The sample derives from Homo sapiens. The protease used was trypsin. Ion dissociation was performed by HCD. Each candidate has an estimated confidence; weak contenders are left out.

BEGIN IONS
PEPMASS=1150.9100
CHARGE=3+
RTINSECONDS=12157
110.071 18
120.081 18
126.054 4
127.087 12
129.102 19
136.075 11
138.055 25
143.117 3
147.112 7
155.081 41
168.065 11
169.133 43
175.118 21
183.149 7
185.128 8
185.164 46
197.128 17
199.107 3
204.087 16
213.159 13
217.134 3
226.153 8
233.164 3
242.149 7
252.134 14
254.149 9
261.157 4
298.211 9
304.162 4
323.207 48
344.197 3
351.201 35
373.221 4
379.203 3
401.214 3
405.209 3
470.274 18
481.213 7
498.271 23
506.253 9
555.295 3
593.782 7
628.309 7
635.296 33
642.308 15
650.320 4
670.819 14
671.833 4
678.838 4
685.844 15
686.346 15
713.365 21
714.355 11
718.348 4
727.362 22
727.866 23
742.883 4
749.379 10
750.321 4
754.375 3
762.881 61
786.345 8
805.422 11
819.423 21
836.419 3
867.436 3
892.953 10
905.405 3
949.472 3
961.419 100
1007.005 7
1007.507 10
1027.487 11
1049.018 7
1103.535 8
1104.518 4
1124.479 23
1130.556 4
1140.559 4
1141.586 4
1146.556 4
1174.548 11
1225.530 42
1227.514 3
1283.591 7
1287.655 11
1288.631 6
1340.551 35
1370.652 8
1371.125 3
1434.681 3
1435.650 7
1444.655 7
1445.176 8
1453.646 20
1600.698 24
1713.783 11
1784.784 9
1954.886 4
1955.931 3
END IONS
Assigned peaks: 961.419 (y8), 185.164 (a2), 1225.530 (y10), 351.201 (int(VPGP)), 1340.551 (y11), 635.296 (y5), 1600.698 (y13), 1124.479 (y9), 498.271 (int(PGPVF)), 175.118 (y1), 1453.646 (y12), 120.081 (immonium F), 110.071 (immonium H), 252.134 (int(PGP)), 213.159 (b2), 1713.783 (y14), 136.075 (immonium Y), 506.253 (y4), 254.149 (int(VPG)), 298.211 (int(LAI)), 1370.652 (y24²⁺), 481.213 (y8²⁺), 1435.650 (y12-H2O), 242.149 (int(GLA)), 750.321 (y6), 304.162 (y2), 401.214 (int(GPVF)), 949.472 (y16²⁺), 344.197 (int(PVF)), 405.209 (y3)
Peptide call: LVPGPVFGSKDNFHGLAIFLDTYPNDETTER with an M+1 precursor
Conf.: 0.85
Close rivals: LVPGPVFGSKDN(deam)FHGLAIFLDTYPNDETTER (confidence 0.05)
A deamidated peptide is hard to tell from a heavier isotope of the unmodified one.
Molecular formula: C157H233N39O49 | Monoisotopic mass: 3448.6939 Da | Intensity explained: 43% | Backbone bonds with an ion: 16 of 30 | Organism: Homo sapiens